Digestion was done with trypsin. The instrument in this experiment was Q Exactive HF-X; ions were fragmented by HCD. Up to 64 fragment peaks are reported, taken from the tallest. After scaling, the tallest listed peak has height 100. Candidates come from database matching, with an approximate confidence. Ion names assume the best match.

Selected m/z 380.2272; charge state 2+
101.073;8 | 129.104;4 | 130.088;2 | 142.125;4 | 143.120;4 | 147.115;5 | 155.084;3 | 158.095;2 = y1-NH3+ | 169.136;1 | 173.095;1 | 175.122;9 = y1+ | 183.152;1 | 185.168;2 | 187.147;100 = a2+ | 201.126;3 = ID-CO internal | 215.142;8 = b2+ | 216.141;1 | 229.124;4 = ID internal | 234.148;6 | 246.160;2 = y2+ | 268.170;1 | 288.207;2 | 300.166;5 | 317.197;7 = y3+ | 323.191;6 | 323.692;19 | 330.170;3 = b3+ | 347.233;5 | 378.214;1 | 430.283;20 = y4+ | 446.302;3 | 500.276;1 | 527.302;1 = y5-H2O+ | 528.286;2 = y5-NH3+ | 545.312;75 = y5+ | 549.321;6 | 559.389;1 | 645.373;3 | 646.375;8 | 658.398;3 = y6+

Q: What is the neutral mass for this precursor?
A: 758.440 Da, found by subtracting 1.00728 from the m/z and multiplying the difference by 2.

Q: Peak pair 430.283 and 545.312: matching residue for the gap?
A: The two peaks differ by 115.029; this matches aspartate (D), residue mass 115.027.

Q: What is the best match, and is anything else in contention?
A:
- TIDLAAR | very high

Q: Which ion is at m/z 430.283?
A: The signal at m/z 430.283 corresponds to y4+, namely the last 4 residues (LAAR), charge 1+.

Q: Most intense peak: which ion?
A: m/z 187.147 represents a2+, namely the first 2 residues (TI), charge 1+, minus CO.